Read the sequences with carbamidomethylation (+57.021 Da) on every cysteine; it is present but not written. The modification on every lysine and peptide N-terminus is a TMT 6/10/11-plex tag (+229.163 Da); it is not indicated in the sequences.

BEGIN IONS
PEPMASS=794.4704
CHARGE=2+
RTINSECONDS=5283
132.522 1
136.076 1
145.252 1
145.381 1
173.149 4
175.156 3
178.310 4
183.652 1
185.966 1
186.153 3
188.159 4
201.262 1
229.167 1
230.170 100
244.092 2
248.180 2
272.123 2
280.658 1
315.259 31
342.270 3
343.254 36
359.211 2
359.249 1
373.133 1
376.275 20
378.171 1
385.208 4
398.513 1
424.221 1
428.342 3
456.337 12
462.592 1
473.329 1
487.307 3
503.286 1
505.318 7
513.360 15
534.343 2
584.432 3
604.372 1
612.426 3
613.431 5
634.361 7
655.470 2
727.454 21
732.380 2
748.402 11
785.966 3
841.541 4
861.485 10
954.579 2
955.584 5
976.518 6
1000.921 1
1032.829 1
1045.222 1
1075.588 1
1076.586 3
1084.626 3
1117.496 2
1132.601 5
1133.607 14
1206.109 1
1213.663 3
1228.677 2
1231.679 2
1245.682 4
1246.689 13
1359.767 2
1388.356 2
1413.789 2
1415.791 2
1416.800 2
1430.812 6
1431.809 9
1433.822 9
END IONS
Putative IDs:
- IIGVDINEEK (high, 99%)
Modified residues: only the fixed ones
Calculated mass: 1586.9285 Da
Error: -1.4 ppm
Bond coverage: 9 of 9
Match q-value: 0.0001
Annotated peaks:
376.275 → y(1)
505.318 → y(2)
634.361 → y(3)
748.402 → y(4)
861.485 → y(5)
976.518 → y(6)
1075.588 → y(7)
1132.601 → y(8)
1245.682 → y(9)
343.254 → b(1)
456.337 → b(2)
513.360 → b(3)
612.426 → b(4)
727.454 → b(5)
954.579 → b(7)
359.249 → y(1)-NH3
487.307 → y(2)-H2O
315.259 → a(1)
428.342 → a(2)
584.432 → a(4)
244.092 → int NE
272.123 → int GVD
373.133 → int NEE
385.208 → int IGVD
230.170 → tag ion

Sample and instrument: Species of origin: Mus musculus. Peptides were produced with trypsin as the protease. Tandem mass spectra were obtained on Orbitrap Fusion Lumos by means of HCD fragmentation.